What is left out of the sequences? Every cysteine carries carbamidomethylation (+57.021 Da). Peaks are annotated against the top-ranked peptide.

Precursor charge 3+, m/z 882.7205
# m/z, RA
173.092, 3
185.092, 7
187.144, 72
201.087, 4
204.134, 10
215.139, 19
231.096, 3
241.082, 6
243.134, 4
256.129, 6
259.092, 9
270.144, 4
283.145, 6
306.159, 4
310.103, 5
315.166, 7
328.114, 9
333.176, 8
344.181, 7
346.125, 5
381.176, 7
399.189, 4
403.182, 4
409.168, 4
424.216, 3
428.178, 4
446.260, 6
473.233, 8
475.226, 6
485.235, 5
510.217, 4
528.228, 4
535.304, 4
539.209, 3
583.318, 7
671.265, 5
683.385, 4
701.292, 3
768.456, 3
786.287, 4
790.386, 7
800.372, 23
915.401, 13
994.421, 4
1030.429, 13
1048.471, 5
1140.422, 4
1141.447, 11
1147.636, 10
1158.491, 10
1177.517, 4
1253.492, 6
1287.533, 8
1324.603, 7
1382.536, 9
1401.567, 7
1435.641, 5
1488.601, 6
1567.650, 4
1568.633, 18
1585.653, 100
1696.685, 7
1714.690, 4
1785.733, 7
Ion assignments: y14 (1585.653); a2 (187.144); y7 (800.372); b2 (215.139); y14-NH3 (1568.633); y9 (1030.429); y8 (915.401); y10-NH3 (1141.447); y10 (1158.491); y2 (204.134); int(EES-H2O) (328.114); int(EE) (259.092); y3 (333.176); y11 (1287.533); y15-H2O (1696.685); y16 (1785.733); y12 (1401.567); int(PS) (185.092); b3 (344.181); y3-H2O (315.166); y5 (583.318); y4 (446.260); int(EE-H2O) (241.082); y13 (1488.601); int(PSNEQD) (671.265); int(EES) (346.125); y15 (1714.690); int(EPSN) (428.178); int(IE) (243.134); int(AE) (201.087); y18++ (994.421); int(TTAE) (403.182); y14-H2O (1567.650); int(TAEP) (399.189); int(TA) (173.092); y12++ (701.292); int(EE-CO) (231.096)
Match: TIEESVTTAEPSNEQDDGCHLEGK
Chance of being right: 99%
Formula: C106H168N30O47S | Calculated monoisotopic mass: 2645.1399 Da | Mass error: -0.1 ppm | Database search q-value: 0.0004 | Measured neutral mass: 2645.140 Da | Order not fixed by the main ion series: T1-I2, E4-V6, G18-C19, G23-K24

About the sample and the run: The sample was obtained from Cricetulus griseus. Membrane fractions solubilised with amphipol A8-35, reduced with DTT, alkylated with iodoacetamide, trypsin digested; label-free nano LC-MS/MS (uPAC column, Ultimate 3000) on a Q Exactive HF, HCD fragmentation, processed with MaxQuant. Recorded for this sample: strain: CHO cells; material: cells; extract: membrane fraction. Digested with trypsin. Spectra from Q Exactive HF. Note that fragments of known charge are reported as if singly charged.